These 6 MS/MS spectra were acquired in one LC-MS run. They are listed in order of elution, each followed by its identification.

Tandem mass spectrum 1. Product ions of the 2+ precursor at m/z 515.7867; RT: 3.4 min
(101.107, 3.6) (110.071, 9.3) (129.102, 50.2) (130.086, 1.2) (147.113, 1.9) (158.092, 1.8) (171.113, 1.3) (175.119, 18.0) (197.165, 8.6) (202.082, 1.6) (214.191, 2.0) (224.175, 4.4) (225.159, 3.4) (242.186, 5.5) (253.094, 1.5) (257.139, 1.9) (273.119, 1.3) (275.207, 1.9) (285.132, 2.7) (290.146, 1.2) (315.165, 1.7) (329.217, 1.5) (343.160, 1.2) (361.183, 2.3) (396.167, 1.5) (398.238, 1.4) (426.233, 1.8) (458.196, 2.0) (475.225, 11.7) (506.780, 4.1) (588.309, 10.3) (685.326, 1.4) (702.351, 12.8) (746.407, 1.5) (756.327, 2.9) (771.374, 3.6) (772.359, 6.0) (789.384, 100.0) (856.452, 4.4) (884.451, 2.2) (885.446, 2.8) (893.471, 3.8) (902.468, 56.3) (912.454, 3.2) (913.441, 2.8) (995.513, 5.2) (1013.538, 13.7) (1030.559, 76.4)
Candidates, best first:
1) KLSNLNADR (prob. 99%)
Mods: none | Precursor neutral mass: 1029.559 Da
Explained peaks: 175.119: y(1); 290.146: y(2); 361.183: y(3); 475.225: y(4); 588.309: y(5); 702.351: y(6); 789.384: y(7); 902.468: y(8); 242.186: b(2); 329.217: b(3); 856.452: b(8); 158.092: y(1)-NH3; 273.119: y(2)-NH3; 458.196: y(4)-NH3; 685.326: y(6)-NH3; 771.374: y(7)-H2O; 772.359: y(7)-NH3; 884.451: y(8)-H2O; 885.446: y(8)-NH3; 224.175: b(2)-H2O; 225.159: b(2)-NH3; 426.233: b(4)-NH3; 101.107: a(1); 214.191: a(2); 506.780: prec-H2O(2+); 1030.559: prec; 202.082: internal SN; 315.165: internal LSN

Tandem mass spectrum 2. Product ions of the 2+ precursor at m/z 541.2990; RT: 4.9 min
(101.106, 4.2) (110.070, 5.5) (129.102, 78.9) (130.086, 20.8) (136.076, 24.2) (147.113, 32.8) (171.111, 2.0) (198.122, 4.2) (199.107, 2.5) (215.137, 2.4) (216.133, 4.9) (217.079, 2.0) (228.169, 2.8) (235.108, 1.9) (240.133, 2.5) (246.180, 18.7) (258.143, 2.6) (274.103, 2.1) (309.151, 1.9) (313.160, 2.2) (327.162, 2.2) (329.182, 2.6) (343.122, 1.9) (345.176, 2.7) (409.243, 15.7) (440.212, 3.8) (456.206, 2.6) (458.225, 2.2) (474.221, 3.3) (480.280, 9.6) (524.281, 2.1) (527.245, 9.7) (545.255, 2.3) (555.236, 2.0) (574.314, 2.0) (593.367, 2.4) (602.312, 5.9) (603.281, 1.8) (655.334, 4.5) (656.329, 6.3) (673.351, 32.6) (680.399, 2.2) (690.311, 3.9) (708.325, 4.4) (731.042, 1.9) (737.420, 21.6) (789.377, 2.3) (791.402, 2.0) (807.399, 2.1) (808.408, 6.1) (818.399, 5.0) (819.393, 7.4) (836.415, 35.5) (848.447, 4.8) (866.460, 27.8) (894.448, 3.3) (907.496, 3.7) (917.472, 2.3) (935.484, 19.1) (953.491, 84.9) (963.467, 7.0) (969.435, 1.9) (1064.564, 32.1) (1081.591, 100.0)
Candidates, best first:
1) KSEGSLAYVK (prob. 99%)
Mods: none | Precursor neutral mass: 1080.583 Da
Explained peaks: 147.113: y(1); 246.180: y(2); 409.243: y(3); 480.280: y(4); 593.367: y(5); 680.399: y(6); 737.420: y(7); 866.460: y(8); 953.491: y(9); 216.133: b(2); 345.176: b(3); 602.312: b(6); 673.351: b(7); 836.415: b(8); 935.484: b(9); 129.102: y(1)-H2O; 130.086: y(1)-NH3; 228.169: y(2)-H2O; 848.447: y(8)-H2O; 198.122: b(2)-H2O; 199.107: b(2)-NH3; 327.162: b(3)-H2O; 655.334: b(7)-H2O; 656.329: b(7)-NH3; 818.399: b(8)-H2O; 819.393: b(8)-NH3; 917.472: b(9)-H2O; 101.106: a(1); 574.314: a(6); 1081.591: prec; 235.108: internal AY; 240.133: internal GSL-H2O; 258.143: internal GSL; 274.103: internal SEG; 329.182: internal GSLA; 136.076: Y immonium

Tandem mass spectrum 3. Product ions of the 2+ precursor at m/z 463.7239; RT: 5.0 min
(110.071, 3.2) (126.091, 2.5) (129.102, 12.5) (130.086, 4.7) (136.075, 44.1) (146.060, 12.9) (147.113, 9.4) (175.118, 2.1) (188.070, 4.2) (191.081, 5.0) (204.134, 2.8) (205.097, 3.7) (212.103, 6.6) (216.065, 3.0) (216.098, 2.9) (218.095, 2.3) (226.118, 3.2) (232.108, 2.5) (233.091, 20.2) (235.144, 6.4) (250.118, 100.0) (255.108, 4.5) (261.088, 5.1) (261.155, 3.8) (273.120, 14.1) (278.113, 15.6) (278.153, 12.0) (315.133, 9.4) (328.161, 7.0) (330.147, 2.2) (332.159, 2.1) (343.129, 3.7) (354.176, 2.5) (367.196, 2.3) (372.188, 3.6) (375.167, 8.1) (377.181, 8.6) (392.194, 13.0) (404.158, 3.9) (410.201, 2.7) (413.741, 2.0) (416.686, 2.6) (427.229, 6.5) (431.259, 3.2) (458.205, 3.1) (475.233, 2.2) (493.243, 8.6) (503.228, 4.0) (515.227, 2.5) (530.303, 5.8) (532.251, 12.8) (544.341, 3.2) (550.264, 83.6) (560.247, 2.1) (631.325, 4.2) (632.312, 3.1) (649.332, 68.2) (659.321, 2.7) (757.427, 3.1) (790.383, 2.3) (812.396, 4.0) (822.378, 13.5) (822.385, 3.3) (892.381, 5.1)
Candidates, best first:
1) NYVGTNMK (prob. 99%)
Mods: none | Precursor neutral mass: 925.433 Da
Explained peaks: 147.113: y(1); 278.153: y(2); 392.194: y(3); 493.243: y(4); 550.264: y(5); 649.332: y(6); 812.396: y(7); 278.113: b(2); 377.181: b(3); 129.102: y(1)-H2O; 130.086: y(1)-NH3; 375.167: y(3)-NH3; 475.233: y(4)-H2O; 532.251: y(5)-H2O; 631.325: y(6)-H2O; 632.312: y(6)-NH3; 261.088: b(2)-NH3; 250.118: a(2); 216.098: internal TN; 255.108: internal GTN-H2O; 273.120: internal GTN; 372.188: internal VGTN; 404.158: internal GTNM; 136.075: Y immonium

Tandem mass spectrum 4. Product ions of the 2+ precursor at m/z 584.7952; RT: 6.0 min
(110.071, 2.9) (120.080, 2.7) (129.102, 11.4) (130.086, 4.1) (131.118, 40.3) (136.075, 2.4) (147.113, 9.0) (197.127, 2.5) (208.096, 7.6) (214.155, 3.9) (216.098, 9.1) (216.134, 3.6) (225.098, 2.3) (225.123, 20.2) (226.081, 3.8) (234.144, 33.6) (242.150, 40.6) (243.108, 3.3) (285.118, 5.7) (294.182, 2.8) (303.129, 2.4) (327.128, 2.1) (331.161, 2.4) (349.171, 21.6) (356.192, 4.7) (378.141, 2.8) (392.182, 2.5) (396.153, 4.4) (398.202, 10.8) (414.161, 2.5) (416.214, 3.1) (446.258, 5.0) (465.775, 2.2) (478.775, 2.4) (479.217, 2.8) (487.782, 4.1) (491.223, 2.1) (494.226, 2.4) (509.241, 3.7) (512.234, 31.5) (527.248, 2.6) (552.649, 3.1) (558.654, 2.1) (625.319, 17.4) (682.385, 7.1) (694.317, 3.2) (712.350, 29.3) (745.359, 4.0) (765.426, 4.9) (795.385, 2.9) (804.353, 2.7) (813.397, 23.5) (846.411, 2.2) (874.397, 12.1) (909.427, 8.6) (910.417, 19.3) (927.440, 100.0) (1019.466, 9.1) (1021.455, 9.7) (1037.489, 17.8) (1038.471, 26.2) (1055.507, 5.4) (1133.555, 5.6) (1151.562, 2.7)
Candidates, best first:
1) LQNTSLYDSK (prob. 99%)
Mods: none | Precursor neutral mass: 1167.576 Da
Explained peaks: 147.113: y(1); 234.144: y(2); 349.171: y(3); 512.234: y(4); 625.319: y(5); 712.350: y(6); 813.397: y(7); 927.440: y(8); 1055.507: y(9); 242.150: b(2); 356.192: b(3); 129.102: y(1)-H2O; 130.086: y(1)-NH3; 216.134: y(2)-H2O; 331.161: y(3)-H2O; 494.226: y(4)-H2O; 795.385: y(7)-H2O; 398.202: y(7)-H2O(2+); 909.427: y(8)-H2O; 910.417: y(8)-NH3; 1037.489: y(9)-H2O; 1038.471: y(9)-NH3; 225.123: b(2)-NH3; 527.248: b(5)-NH3; 214.155: a(2); 216.098: internal NT; 243.108: internal QN; 285.118: internal NTS-H2O; 303.129: internal NTS; 392.182: internal LYD; 416.214: internal NTSL; 136.075: Y immonium

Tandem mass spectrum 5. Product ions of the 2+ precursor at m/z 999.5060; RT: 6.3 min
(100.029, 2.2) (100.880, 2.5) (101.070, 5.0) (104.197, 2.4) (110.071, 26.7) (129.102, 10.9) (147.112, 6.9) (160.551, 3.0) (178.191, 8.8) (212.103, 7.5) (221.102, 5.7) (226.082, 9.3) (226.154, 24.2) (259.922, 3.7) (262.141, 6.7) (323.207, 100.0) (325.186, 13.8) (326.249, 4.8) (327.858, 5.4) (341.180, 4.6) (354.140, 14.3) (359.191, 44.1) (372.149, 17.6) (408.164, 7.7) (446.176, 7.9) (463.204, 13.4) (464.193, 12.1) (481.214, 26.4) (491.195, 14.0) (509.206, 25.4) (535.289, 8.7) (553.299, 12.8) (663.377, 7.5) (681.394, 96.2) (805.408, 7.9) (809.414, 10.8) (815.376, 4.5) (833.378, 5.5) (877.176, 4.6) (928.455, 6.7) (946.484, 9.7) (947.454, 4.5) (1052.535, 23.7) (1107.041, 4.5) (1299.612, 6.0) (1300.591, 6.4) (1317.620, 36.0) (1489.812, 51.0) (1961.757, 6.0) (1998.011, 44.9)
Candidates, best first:
1) ENQHPNLLGGAGEPPKPDK (prob. 90%)
Mods: none | Precursor neutral mass: 1996.997 Da
Explained peaks: 147.112: y(1); 262.141: y(2); 359.191: y(3); 681.394: y(6); 1052.535: y(11); 1489.812: y(15); 372.149: b(3); 509.206: b(4); 833.378: b(7); 946.484: b(8); 1317.620: b(13); 129.102: y(1)-H2O; 341.180: y(3)-H2O; 663.377: y(6)-H2O; 805.408: y(16)-NH3(2+); 226.082: b(2)-H2O; 354.140: b(3)-H2O; 491.195: b(4)-H2O; 815.376: b(7)-H2O; 928.455: b(8)-H2O; 1299.612: b(13)-H2O; 1300.591: b(13)-NH3; 481.214: a(4); 1998.011: prec; 212.103: internal PN; 226.154: internal PK; 323.207: internal PPK; 325.186: internal PNL; 535.289: internal PPKPD; 101.070: Q immonium; 110.071: H immonium

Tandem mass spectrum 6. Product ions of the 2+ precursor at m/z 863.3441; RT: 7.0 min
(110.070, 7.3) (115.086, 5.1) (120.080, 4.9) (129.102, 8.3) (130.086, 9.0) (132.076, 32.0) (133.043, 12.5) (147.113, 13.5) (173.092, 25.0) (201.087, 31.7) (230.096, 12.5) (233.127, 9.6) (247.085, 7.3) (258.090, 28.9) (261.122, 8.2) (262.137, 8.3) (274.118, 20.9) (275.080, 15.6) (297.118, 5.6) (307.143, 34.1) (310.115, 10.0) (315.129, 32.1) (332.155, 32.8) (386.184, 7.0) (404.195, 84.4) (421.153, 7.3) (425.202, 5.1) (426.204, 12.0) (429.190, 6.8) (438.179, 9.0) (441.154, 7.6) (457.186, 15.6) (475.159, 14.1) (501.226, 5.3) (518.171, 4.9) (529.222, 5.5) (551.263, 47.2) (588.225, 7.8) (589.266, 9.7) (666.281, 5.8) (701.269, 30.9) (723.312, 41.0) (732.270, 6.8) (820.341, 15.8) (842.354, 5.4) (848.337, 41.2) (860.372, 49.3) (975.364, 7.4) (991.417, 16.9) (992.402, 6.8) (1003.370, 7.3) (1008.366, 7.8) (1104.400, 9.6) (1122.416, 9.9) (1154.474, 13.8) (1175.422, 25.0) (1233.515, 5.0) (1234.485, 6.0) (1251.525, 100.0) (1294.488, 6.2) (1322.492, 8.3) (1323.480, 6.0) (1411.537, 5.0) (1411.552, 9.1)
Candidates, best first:
1) AENC(+57.02)PYMHGDFPC(+57.02)K (prob. 99%)
Mods: carbamidomethylation on C4 and carbamidomethylation on C13 | Precursor neutral mass: 1724.674 Da
Explained peaks: 147.113: y(1); 307.143: y(2); 404.195: y(3); 551.263: y(4); 723.312: y(6); 860.372: y(7); 991.417: y(8); 1154.474: y(9); 1251.525: y(10); 1411.552: y(11); 201.087: b(2); 315.129: b(3); 475.159: b(4); 1003.370: b(8); 1175.422: b(10); 1322.492: b(11); 129.102: y(1)-H2O; 130.086: y(1)-NH3; 386.184: y(3)-H2O; 842.354: y(7)-H2O; 1233.515: y(10)-H2O; 297.118: b(3)-H2O; 701.269: b(12)-H2O(2+); 173.092: a(2); 1294.488: a(11); 230.096: internal C(+57.02)P-CO; 233.127: internal PY-CO; 247.085: internal NC(+57.02)-CO; 258.090: internal C(+57.02)P; 261.122: internal PY; 275.080: internal NC(+57.02); 310.115: internal HGD; 421.153: internal C(+57.02)PY; 441.154: internal MHGD; 457.186: internal HGDF; 529.222: internal PYMH; 110.070: H immonium; 120.080: F immonium; 133.043: C(cam) immonium

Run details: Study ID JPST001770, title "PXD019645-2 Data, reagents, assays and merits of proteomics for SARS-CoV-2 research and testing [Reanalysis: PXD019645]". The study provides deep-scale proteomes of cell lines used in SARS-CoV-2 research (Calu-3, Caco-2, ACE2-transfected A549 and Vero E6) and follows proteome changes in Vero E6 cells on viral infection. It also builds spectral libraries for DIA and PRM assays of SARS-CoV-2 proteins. Digested with trypsin. For these measurements the instrument was Orbitrap Fusion Lumos.